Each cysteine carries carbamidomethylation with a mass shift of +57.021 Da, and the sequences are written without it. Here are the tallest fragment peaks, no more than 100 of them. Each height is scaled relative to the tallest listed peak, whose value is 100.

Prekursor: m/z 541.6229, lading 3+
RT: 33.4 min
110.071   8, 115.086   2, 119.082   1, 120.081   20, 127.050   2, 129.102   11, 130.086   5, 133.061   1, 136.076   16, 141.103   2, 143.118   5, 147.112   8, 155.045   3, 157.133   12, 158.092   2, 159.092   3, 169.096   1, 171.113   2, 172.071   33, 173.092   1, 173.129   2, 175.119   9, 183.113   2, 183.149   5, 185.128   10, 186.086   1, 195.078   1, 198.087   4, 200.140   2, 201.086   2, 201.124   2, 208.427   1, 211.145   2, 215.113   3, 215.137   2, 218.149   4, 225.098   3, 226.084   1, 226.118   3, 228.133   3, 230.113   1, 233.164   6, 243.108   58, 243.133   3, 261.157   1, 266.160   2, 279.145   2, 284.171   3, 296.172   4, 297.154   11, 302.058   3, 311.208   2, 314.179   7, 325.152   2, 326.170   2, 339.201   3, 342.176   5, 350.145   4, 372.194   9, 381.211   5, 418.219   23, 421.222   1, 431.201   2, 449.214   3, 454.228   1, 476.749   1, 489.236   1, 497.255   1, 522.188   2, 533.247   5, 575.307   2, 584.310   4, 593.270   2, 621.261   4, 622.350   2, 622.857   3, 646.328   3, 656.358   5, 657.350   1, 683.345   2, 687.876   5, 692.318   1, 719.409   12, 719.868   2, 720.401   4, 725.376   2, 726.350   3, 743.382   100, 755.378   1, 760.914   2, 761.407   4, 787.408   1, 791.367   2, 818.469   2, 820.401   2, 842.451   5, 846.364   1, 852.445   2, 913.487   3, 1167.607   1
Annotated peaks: y1 = 147.11, y2 = 218.15, y3 = 381.21, y6 = 622.35, y7 = 719.41, y8 = 818.47, y11 = 1167.61, y11²⁺ = 584.31, y14²⁺ = 719.87, y15²⁺ = 755.38, b2 = 185.13, y1-H2O = 129.10, y1-NH3 = 130.09, y2-H2O = 200.14, y2-NH3 = 201.12, y11-H2O²⁺ = 575.31, a2 = 157.13, imm H = 110.07, imm Y = 136.08
Candidate: LAVGDPDHVPAGIYAK
ID confidence: 99%
Explained intensity: 20%
Bond coverage: 9 of 15
Observed mass: 1621.847 Da

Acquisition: The digesting enzyme was trypsin. Instrument: Q Exactive (fragmentation by HCD).